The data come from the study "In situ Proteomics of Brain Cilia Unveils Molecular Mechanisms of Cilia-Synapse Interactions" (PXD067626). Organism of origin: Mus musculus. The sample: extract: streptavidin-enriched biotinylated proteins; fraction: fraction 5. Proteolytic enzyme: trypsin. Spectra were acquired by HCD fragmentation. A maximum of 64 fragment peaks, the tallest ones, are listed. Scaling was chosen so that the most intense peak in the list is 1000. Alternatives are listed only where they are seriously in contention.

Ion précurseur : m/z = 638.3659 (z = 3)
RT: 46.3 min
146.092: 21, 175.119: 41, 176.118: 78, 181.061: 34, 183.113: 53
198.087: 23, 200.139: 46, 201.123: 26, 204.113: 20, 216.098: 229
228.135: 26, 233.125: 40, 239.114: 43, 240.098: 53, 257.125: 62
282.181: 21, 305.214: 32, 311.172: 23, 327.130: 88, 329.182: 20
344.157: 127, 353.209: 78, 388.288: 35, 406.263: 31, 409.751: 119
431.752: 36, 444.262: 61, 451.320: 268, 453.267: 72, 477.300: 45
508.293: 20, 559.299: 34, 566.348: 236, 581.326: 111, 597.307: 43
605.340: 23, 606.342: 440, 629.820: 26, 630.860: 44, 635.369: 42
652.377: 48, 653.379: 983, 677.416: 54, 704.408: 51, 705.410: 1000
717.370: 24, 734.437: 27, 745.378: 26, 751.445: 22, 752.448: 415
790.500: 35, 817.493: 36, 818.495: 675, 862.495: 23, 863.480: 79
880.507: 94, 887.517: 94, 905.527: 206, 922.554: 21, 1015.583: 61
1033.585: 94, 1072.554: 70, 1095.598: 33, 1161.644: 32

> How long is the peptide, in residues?
Number of residues: 12.

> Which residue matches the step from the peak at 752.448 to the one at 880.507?
Gap 128.059: glutamine (Q), residue mass 128.059.

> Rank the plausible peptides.
#1 (+304.21)-TAEVISQQVSDK(+304.21) (99%)

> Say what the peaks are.
183.11 [IS-H2O internal] | 198.09 [SQ-H2O internal] | 200.14 [QV-CO internal] | 201.12 [IS internal] | 216.10 [SQ internal] | 228.14 [QV internal] | 257.13 [QQ internal] | 305.21 [intact tag] | 311.17 [ISQ-H2O internal] | 329.18 [ISQ internal] | 344.16 [SQQ internal] | 406.26 [b1] | 431.75 [y5-H2O²⁺] | 451.32 [y1] | 477.30 [b2] | 566.35 [y2] | 606.34 [b3] | 635.37 [y3-H2O] | 653.38 [y3] | 677.42 [a4] | 705.41 [b4] | 734.44 [y4-H2O] | 752.45 [y4] | 790.50 [a5] | 818.50 [b5] | 862.50 [y5-H2O] | 863.48 [y5-NH3] | 880.51 [y5] | 887.52 [b6-H2O] | 905.53 [b6] | 1015.58 [b7-H2O] | 1033.59 [b7] | 1095.60 [y7] | 1161.64 [b8]